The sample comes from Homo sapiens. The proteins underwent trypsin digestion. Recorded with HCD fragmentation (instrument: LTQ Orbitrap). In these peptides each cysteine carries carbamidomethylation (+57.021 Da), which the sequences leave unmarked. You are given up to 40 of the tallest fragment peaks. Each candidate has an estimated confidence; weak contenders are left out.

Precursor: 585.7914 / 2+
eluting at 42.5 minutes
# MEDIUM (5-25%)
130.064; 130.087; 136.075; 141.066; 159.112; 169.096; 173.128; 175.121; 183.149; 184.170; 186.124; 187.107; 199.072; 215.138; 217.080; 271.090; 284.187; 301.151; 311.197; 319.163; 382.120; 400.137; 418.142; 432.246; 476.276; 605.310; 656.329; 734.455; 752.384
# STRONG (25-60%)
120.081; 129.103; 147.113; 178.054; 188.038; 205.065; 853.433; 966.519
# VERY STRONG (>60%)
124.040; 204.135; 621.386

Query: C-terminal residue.
K (lysine).

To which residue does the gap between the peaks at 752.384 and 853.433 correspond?
They sit 101.049 apart, and that matches threonine (T) (residue mass 101.048).

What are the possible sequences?
GM(ox)ITFESIEK
Reliability: 99%
Competing matches: -

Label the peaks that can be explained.
120.081: imm(F)
129.103: y1-H2O
130.087: y1-NH3
141.066: b2-CH4SO
147.113: y1
205.065: b2
476.276: y4
605.310: y5
752.384: y6
853.433: y7
966.519: y8